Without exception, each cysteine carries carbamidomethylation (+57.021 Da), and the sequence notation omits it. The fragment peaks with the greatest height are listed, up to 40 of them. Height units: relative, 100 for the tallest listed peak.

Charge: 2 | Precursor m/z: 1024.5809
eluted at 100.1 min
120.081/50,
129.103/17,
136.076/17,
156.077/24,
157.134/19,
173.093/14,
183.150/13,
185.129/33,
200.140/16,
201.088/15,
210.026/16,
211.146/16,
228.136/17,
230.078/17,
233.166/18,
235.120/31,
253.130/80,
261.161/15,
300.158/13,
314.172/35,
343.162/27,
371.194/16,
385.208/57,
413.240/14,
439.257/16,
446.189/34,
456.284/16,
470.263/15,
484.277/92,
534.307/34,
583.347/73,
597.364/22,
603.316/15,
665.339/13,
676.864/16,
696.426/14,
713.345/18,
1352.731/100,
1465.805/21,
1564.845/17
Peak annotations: y1-H2O 129.10; a2 157.13; int EA-CO 173.09; int LP-CO 183.15; b2 185.13; int EA 201.09; int LP 211.15; int EAV 300.16; b3 314.17; b4 385.21; int LEAV 413.24; a5 456.28; b5 484.28; b6 583.35; y12++ 676.86; b7 696.43; b13 1352.73; b14 1465.81
Likeliest peptide: ALEAVVLPLMDSLIDAIHK
Conf.: very likely
Also possible: -
Calculated mass: 2047.1387 Da; Precursor error: +4.1 ppm; Explained intensity: 52%; Backbone bonds with an ion: 8 of 18; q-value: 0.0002; Order not shown by the fragments: A1-L2, P8-L13, D15-K19

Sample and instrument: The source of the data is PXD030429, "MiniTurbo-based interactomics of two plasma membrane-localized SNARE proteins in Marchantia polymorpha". Derived from Marchantia polymorpha. Proteolysis was carried out with trypsin. Spectra were recorded on Q Exactive using HCD fragmentation.